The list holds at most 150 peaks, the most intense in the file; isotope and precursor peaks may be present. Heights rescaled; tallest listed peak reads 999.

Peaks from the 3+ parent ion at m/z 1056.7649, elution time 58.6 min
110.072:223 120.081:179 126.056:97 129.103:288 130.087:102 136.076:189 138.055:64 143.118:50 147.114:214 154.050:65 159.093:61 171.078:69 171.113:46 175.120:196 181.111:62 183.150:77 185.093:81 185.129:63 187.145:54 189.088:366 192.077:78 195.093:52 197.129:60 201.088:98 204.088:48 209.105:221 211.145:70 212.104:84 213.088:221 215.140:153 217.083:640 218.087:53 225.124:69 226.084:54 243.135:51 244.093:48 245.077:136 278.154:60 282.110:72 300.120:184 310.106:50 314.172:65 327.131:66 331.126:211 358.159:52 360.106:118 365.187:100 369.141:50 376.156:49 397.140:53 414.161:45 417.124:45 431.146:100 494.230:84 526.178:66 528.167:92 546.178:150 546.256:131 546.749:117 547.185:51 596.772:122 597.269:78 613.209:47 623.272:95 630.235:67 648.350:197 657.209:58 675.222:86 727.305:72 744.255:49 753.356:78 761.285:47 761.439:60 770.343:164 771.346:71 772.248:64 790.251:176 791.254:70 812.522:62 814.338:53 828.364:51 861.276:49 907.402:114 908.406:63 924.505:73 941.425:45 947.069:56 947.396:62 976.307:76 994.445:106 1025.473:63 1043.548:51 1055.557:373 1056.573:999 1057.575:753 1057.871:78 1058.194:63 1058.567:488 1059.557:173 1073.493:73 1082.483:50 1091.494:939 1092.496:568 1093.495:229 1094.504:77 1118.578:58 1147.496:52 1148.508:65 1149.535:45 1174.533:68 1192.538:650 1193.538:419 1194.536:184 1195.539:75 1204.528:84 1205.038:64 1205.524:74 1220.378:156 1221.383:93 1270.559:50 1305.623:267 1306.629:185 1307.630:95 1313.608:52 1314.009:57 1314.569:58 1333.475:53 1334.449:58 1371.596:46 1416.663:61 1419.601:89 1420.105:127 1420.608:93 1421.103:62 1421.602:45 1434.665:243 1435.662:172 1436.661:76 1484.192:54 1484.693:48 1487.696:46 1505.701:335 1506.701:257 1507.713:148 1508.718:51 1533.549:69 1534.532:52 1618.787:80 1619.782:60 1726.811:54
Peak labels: 147.114 (y1); 278.154 (y2); 365.187 (y3); 494.230 (y4); 623.272 (y5); 770.343 (y6); 907.402 (y7); 994.445 (y8); 1091.494 (y9); 1192.538 (y10); 596.772 (y10++); 1305.623 (y11); 1434.665 (y12); 1505.701 (y13); 753.356 (y13++); 1618.787 (y14); 1082.483 (y19++); 1204.528 (y21++); 1419.601 (y25++); 217.083 (b2); 331.126 (b3); 630.235 (b6); 761.285 (b7); 129.103 (y1-H2O); 130.087 (y1-NH3); 1174.533 (y10-H2O); 1416.663 (y12-H2O); 1487.696 (y13-H2O); 526.178 (b5-NH3); 613.209 (b6-NH3); 744.255 (b7-NH3); 189.088 (a2); 185.093 (internal-PS); 185.129 (internal-IA); 187.145 (internal-IT-CO); 197.129 (internal-IT-H2O); 201.088 (internal-AE); 212.104 (internal-NP); 213.088 (internal-PD); 215.140 (internal-IT); 225.124 (internal-EI-H2O); 226.084 (internal-EN-H2O); 243.135 (internal-EI); 244.093 (internal-EN); 245.077 (internal-DE); 282.110 (internal-PDS-H2O); 300.120 (internal-PDS); 314.172 (internal-EIA); 327.131 (internal-NPD); 360.106 (internal-DED); 417.124 (internal-DADD); 431.146 (internal-DEDA); 727.305 (internal-PSHFEE); 110.072 (imm(H)); 120.081 (imm(F)); 218.087 (b2 13C); 597.269 (y10++ 13C); 771.346 (y6 13C); 908.406 (y7 13C); 1092.496 (y9 13C); 1093.495 (y9 13C2); 1094.504 (y9 13C3); 1193.538 (y10 13C); 1194.536 (y10 13C2); 1195.539 (y10 13C3); 1205.038 (y21++ 13C); 1306.629 (y11 13C); 1307.630 (y11 13C2); 1420.105 (y25++ 13C); 1420.608 (y25++ 13C2); 1421.103 (y25++ 13C3); 1435.662 (y12 13C); 1436.661 (y12 13C2); 1506.701 (y13 13C); 1507.713 (y13 13C2); 1508.718 (y13 13C3); 1619.782 (y14 13C)
Proposed peptide: SENPDSMDEDADDEIAEITPSHFEESMK
ID confidence: 99%
Modifications: none | Error: +0.7 ppm | Bond coverage: 19 of 27 | Observed mass: 3167.273 Da

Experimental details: Digest: trypsin. MS2 fragmentation method: HCD.